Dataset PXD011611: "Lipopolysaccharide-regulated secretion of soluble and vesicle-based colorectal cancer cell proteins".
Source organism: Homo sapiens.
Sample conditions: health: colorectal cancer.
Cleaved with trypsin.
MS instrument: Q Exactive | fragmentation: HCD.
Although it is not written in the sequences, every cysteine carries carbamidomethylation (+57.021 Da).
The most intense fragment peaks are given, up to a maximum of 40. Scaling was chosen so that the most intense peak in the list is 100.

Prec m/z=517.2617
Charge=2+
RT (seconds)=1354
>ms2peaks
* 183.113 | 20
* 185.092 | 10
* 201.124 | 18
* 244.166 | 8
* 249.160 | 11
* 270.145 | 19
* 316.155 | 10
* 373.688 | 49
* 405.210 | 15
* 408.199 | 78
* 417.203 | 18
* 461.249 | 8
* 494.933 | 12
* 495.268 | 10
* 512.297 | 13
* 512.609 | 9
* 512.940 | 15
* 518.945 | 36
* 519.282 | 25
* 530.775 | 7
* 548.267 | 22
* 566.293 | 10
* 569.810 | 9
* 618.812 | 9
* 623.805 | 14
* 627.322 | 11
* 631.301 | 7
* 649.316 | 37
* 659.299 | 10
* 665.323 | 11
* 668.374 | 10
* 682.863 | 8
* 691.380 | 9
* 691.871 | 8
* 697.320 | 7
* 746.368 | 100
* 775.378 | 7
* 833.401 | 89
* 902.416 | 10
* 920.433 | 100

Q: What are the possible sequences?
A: ISSPTE(+14.02)TER
Conf.: 90%

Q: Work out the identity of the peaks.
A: 183.113 [b2-H2O]; 185.092 [internal SP]; 201.124 [b2]; 270.145 [b3-H2O]; 316.155 [y5-H2O^2]; 373.688 [y6^2]; 405.210 [y3]; 408.199 [y7-H2O^2]; 417.203 [y7^2]; 548.267 [y4]; 631.301 [y5-H2O]; 649.316 [y5]; 746.368 [y6]; 833.401 [y7]; 902.416 [y8-H2O]; 920.433 [y8]